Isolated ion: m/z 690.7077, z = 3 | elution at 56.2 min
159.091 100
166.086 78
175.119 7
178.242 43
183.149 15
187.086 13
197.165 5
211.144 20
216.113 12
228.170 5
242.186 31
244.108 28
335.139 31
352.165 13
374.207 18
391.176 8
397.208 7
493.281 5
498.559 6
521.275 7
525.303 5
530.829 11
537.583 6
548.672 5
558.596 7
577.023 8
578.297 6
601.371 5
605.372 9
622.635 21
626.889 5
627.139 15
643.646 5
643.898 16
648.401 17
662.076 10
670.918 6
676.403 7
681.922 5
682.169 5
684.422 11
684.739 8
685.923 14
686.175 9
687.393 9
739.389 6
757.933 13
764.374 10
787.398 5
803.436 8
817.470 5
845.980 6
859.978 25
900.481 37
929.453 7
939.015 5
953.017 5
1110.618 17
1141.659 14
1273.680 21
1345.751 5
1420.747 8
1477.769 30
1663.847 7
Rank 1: LKPGLEKDFLPLYFGWF
P(correct): 90%
Modifications: none
Formula: C106H148N20O23
Precursor mass error: -0.7 ppm
Explained intensity: 39%
Backbone bonds with an ion: 6 of 16
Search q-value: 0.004
From protein: 2',3'-cyclic-nucleotide 3'-phosphodiesterase (CNP, P09543)
Position in protein: 177-193
Organism: Homo sapiens
Order not shown by the fragments: L1-K2, P3-L10, P11-L12, F14-G15
Marked peaks: {"159.091": "immonium W", "166.086": "y1", "242.186": "b2", "859.978": "b15^2", "374.207": "int(PLY)", "1141.659": "b10", "757.933": "b13^2", "352.165": "y2", "764.374": "int(PLYFGW)", "391.176": "y3-H2O", "521.275": "int(PLYF)", "929.453": "y7", "676.403": "b12^2", "397.208": "int(PGLE)", "578.297": "int(PLYFG)", "525.303": "int(PGLEK)", "953.017": "b16^2"}

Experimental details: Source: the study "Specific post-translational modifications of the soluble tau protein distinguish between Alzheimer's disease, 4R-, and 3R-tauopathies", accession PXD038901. Sampled organism(s): Homo sapiens. The study asks whether post-translational modifications of soluble and aggregated tau distinguish Alzheimer's disease, 4R-tauopathies and 3R-tauopathies. Post mortem cortex from Alzheimer's disease, corticobasal degeneration, Pick's disease, frontotemporal lobar degeneration and non-demented control donors was split into sarkosyl-soluble and sarkosyl-insoluble fractions. These were analysed by untargeted and targeted LC-MS/MS. Experimental condition: material: post mortem brain cortex. The enzyme used for digestion was trypsin. Acquisition: HCD on Orbitrap Fusion Lumos.